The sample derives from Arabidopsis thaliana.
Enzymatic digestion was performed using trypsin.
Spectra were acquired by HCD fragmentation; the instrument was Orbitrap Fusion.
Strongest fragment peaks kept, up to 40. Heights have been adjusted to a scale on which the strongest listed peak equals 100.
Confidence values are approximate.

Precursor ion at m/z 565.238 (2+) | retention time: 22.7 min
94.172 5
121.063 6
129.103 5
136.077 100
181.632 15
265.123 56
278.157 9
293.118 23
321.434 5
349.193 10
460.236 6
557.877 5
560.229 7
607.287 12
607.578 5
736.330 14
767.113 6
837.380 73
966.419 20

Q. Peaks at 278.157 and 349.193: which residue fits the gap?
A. The separation is 71.036, consistent with alanine (A) at residue mass 71.037.

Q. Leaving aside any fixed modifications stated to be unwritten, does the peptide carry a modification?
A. No, none.

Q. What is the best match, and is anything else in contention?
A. {"YETEEEAMK": 0.99}

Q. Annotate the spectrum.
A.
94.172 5 ?
121.063 6 ?
129.103 5 y1-H2O
136.077 100 imm(Y)
181.632 15 ?
265.123 56 a2
278.157 9 y2
293.118 23 b2
321.434 5 ?
349.193 10 y3
460.236 6 y4-H2O
557.877 5 ?
560.229 7 ?
607.287 12 y5
607.578 5 ?
736.330 14 y6
767.113 6 ?
837.380 73 y7
966.419 20 y8

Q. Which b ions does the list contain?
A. b2.

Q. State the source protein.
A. Organelle RRM domain-containing protein 6, chloroplastic (ORRM6, Q9FX45), residues 125 to 133 (other genes whose proteins hold it: 3).

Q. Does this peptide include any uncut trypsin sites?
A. None.

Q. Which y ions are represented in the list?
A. y2, y3, y5, y6, y7 and y8.